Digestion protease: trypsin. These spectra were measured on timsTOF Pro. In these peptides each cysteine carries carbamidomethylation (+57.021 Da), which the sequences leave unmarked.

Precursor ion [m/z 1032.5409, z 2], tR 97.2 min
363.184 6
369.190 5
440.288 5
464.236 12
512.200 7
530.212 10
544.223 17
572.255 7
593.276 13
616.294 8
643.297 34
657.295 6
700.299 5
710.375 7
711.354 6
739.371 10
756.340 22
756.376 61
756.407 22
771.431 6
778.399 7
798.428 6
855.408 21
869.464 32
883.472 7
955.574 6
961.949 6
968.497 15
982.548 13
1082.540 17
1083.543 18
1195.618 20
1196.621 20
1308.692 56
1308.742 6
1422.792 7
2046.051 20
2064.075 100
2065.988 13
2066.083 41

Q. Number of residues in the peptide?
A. Length: 18 residues.

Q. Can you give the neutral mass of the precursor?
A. Mass (neutral) 2063.067 Da, computed as (m/z − 1.00728) × 2.

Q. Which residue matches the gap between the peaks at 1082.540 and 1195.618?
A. For a gap of 113.078, the match is leucine or isoleucine (L/I), with residue mass 113.084.

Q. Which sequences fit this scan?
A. VADEDLIILNLVYETTDK [firm, 99%]

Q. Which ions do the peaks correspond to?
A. y3 363.184, y4 464.236, y5 593.276, y6 756.340, y7 855.408, y8 968.497, y9 1082.540, y10 1195.618, y11 1308.692, b5 530.212, b6 643.297, b7 756.376, b8 869.464, b9 982.548, b12 1308.742, b5-H2O 512.200, parent 2064.075, int LNLV 440.288, y9 isotope 1083.543, y10 isotope 1196.621

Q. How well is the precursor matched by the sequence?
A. Error -0.1 ppm vs. calculated m/z 1032.5410.